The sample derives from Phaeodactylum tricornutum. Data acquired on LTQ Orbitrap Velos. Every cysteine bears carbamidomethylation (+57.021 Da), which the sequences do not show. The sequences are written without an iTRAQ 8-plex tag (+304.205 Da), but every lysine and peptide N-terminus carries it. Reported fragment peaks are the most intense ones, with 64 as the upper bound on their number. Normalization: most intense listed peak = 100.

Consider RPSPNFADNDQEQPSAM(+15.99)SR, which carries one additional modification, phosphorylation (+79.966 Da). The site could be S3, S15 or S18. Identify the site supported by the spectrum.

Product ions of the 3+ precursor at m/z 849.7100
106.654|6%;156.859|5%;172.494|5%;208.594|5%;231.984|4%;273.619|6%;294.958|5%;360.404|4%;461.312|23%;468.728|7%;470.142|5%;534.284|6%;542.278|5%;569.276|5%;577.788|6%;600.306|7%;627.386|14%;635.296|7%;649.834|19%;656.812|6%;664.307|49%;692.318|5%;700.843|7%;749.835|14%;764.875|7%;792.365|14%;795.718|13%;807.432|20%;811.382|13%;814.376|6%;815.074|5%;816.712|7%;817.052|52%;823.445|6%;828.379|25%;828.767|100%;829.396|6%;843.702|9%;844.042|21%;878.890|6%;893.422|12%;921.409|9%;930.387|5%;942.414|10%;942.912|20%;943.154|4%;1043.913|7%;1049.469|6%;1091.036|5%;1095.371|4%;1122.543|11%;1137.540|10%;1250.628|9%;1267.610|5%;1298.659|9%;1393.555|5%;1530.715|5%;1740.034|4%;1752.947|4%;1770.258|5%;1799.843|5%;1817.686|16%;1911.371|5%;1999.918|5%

S3 carries the modification: RPS(+79.97)PNFADNDQEQPSAM(+15.99)SR. There is a fit between y6 at 664.307, b10++ at 749.835 and y7 at 792.365 and S3, and none between y6 at 664.307, b10++ at 749.835 and y7 at 792.365 and S15. Ion(s) y6 at 664.307, b10++ at 749.835 and y7 at 792.365: match for S3, no match for S18.

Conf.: highly likely, 95%
Close rivals: RPS(+79.97)PNFADNDQEQP(+15.99)SAMSR (less likely, 5%)
Ions assigned (best match):
y6	664.307
y7	792.365
y8	921.409
y9	1049.469
y12	1393.555
y18++	1043.913
b1	461.312
b5++	468.728
b7++	577.788
b8++	635.296
b9++	692.318
b10++	749.835
b13++	942.414
y6-CH4SO	600.306
b3-H3PO4	627.386
b7-NH3	1137.540
b7-NH3++	569.276
b10-H3PO4++	700.843
b11-H3PO4++	764.875
b12-H3PO4++	829.396
b13-H3PO4++	893.422
parent-H3PO4+++	817.052
parent-CH4SO+++	828.379
parent-H2O+++	843.702
parent-NH3+++	844.042
b13++ iso1	942.912